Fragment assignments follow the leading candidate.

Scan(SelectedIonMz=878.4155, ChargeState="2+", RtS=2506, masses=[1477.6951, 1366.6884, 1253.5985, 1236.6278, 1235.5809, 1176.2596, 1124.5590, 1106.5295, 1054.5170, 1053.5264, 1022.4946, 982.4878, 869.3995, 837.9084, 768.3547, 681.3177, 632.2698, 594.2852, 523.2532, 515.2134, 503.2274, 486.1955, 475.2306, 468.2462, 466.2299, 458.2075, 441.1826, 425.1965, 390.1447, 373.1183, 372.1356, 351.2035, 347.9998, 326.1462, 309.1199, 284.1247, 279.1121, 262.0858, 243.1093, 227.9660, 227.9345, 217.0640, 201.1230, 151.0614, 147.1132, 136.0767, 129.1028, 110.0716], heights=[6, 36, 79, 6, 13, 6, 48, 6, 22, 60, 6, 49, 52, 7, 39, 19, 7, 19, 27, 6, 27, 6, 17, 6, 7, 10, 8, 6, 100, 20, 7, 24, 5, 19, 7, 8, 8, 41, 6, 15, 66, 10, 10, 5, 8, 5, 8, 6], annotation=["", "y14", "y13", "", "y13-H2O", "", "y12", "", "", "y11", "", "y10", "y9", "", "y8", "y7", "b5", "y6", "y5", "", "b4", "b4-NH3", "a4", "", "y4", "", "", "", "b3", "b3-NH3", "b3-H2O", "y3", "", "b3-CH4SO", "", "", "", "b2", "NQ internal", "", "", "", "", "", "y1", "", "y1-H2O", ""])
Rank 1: M[+15.9949]NQIEAALTSSAGDGFK (0.99)
Chemical formula: C73H118N20O28S
Bond coverage: 14 of 16
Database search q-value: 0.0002
Order not fixed by the main ion series: M1-N2, G15-F16

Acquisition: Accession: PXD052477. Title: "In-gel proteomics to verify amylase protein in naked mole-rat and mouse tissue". The study covers Mus musculus and Heterocephalus glaber. Tissue homogenized in RIPA, SDS-PAGE, gel bands (22-65 kDa) excised, reduced, alkylated, trypsin digested, StageTip cleanup; nanoLC C18 on Orbitrap Exploris 480 with FAIMS (-40/-60 V), DDA top 12. The digest was prepared with trypsin. The instrument was Orbitrap Exploris 480, and the fragmentation method was HCD.